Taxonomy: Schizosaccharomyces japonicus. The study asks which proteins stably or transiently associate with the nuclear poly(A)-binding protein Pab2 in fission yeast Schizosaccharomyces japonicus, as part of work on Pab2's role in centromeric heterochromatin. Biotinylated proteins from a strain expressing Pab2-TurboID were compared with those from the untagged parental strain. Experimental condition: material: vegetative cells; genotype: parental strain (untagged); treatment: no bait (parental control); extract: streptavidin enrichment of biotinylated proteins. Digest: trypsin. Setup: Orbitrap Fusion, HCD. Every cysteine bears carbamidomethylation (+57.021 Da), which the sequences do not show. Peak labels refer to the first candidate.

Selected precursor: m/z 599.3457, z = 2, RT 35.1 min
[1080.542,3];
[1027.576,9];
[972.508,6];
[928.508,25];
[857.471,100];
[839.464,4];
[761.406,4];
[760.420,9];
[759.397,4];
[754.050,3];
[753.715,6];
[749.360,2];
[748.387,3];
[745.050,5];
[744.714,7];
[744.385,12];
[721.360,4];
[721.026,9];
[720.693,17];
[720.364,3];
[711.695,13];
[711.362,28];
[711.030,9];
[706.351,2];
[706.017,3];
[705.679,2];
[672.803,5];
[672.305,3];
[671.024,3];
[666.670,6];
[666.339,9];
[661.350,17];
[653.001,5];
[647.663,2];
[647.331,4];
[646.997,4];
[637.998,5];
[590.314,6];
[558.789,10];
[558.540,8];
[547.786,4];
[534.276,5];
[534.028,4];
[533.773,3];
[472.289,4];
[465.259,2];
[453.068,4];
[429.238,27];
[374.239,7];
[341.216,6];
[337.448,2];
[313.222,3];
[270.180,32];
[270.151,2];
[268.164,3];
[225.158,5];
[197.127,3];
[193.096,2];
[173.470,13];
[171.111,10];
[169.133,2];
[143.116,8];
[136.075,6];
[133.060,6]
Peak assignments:
- y4, 374.24
- y6, 590.31
- y7, 661.35
- y8, 760.42
- y9, 857.47
- y9++, 429.24
- y10, 928.51
- y11, 1027.58
- b2, 171.11
- b3, 270.18
- b4, 341.22
- y9-H2O, 839.46
- a2, 143.12
- a4, 313.22
- internal-PV-CO, 169.13
- internal-PV, 197.13
- internal-VAP, 268.16
Peptide call: GIVAPVATDGLGK, 99%
Modified residues: none
Formula: C53H92N14O17
Monoisotopic mass: 1196.6765 Da
Share of listed intensity explained: 50%
Backbone bonds with an ion: 7 of 12
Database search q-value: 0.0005
Taxon: Schizosaccharomyces japonicus
Observed mass: 1196.677 Da